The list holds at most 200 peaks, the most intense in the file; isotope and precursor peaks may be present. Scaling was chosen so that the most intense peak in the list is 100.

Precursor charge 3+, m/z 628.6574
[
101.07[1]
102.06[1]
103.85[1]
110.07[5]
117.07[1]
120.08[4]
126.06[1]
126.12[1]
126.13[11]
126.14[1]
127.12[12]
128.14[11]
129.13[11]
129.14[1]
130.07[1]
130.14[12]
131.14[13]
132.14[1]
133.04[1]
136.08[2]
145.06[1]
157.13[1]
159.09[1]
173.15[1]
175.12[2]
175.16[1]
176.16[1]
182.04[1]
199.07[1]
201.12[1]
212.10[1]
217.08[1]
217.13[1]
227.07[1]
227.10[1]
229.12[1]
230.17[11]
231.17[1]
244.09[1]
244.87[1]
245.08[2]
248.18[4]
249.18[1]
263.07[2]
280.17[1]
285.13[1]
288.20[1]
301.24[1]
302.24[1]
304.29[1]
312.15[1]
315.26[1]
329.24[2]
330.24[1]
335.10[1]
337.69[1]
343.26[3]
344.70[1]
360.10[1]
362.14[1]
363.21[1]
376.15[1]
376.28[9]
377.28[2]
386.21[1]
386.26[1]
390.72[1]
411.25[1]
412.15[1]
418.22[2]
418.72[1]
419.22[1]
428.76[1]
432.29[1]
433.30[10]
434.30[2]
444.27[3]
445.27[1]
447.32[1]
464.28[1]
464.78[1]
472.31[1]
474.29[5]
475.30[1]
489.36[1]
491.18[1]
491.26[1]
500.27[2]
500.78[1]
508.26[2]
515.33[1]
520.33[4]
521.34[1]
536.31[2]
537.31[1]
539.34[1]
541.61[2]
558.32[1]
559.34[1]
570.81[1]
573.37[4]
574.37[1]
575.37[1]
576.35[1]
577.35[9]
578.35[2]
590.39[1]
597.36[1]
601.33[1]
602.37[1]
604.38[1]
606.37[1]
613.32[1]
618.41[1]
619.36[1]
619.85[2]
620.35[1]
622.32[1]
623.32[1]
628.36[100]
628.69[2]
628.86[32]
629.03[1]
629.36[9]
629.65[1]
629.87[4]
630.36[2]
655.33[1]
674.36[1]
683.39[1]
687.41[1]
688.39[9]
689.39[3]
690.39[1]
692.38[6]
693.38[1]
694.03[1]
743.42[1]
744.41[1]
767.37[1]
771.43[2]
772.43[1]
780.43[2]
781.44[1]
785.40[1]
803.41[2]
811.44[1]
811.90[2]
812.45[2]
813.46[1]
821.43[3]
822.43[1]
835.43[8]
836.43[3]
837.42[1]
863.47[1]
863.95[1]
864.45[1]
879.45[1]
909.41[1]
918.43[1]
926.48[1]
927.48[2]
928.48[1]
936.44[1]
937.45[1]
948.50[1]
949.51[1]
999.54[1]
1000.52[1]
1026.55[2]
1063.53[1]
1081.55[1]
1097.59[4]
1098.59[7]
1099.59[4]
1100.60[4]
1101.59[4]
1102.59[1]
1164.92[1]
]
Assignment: [TMT6plex]-IMVDM[Oxidation]LDEDGSGK[TMT6plex] (confidence 99%)
Modifications: a TMT 6/10/11-plex tag on the N-terminus, oxidation on M5 and a TMT 6/10/11-plex tag on K13 | Elemental formula: C73[13C]8H136N16[15N]2O28S2 | Intensity explained: 42% | Backbone bonds with an ion: 12 of 12 | From protein: Calpain-2 catalytic subunit (Capn2, Q07009) | Protein positions: 579-591 | Protein's organism: Rattus norvegicus
Ion assignments: 102.06 is imm E | 117.07 is int GS-CO | 126.12 is reporter | 126.13 is reporter | 127.12 is reporter | 128.14 is reporter | 129.13 is reporter | 129.14 is reporter | 130.14 is reporter | 131.14 is reporter | 132.14 is reporter M+1 | 145.06 is int GS | 201.12 is int LD-CO | 217.08 is int DE-CO | 227.07 is int DE-H2O | 229.12 is int LD | 230.17 is intact tag | 231.17 is intact tag M+1 | 245.08 is int DE | 263.07 is int DM[Oxidation] | 280.17 is y4-H2O^2 | 315.26 is a1 | 337.69 is y5-H2O^2 | 343.26 is b1 | 360.10 is int DED | 362.14 is int VDM[Oxidation] | 376.15 is int DM[Oxidation]L | 376.28 is y1 | 377.28 is y1 M+1 | 433.30 is y2 | 434.30 is y2 M+1 | 474.29 is b2 | 475.30 is b2 M+1 | 491.18 is int DM[Oxidation]LD | 520.33 is y3 | 521.34 is y3 M+1 | 559.34 is y4-H2O | 573.37 is b3 | 574.37 is b3 M+1 | 575.37 is b3 M+2 | 577.35 is y4 | 578.35 is y4 M+1 | 674.36 is y5-H2O | 688.39 is b4 | 689.39 is b4 M+1 | 692.38 is y5 | 693.38 is y5 M+1 | 771.43 is b5-CH4SO | 772.43 is b5-CH4SO M+1 | 803.41 is y6-H2O | 821.43 is y6 | 822.43 is y6 M+1 | 835.43 is b5 | 836.43 is b5 M+1 | 918.43 is y7-H2O | 936.44 is y7 | 937.45 is y7 M+1 | 948.50 is b6 | 949.51 is b6 M+1 | 999.54 is b7-CH4SO | 1063.53 is b7

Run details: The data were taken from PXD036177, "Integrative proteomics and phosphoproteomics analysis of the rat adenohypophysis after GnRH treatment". The sample was taken from Rattus norvegicus. Proteins were digested with trypsin. Spectra were acquired by HCD fragmentation; the instrument was Q Exactive HF.